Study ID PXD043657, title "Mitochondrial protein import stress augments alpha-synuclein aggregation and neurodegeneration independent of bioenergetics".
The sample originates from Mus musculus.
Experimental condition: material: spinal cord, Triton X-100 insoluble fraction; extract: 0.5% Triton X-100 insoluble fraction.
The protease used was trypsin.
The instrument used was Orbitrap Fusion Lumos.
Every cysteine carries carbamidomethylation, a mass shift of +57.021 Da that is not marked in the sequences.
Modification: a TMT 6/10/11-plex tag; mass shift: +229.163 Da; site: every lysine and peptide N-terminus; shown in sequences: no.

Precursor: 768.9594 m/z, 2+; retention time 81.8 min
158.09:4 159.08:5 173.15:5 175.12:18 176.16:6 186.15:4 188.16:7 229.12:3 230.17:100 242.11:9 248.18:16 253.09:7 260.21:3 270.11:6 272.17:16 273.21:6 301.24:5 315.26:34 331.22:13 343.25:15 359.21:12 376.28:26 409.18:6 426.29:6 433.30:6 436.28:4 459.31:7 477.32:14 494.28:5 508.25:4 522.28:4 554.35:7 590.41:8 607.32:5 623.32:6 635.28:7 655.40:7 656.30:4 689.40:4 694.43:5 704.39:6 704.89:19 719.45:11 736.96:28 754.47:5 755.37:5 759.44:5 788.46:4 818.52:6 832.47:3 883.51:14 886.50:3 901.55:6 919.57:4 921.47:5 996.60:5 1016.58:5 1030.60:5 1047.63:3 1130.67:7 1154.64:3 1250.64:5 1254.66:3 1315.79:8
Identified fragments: 376.28 y1 +K; 477.32 y2 +T; 590.41 y3 +I; 719.45 y4 +E; 818.52 y5 +V; 919.57 y6 +T; 1047.63 y7 +Q; 343.25 b1 +I; 459.31 y2-18; 1030.60 y7-17; 1130.67 y8-64; 426.29 b2-64; 554.35 b3-64; 655.40 b4-64; 754.47 b5-64; 883.51 b6-64; 996.60 b7-64; 315.26 a1; 736.96 p-64^2; 230.17 intact tag
Assignment: IM(ox)QTVEITK - 99%
Molecular formula: C62[13C]8H123N13[15N]2O20S
Precursor mass error: +2.9 ppm
Share of listed intensity explained: 52%
From protein: Septin-4 (Septin4, P28661)
Residues: 182-190
Organism: Mus musculus
Measured neutral mass: 1535.904 Da
Residues the ladder does not order: none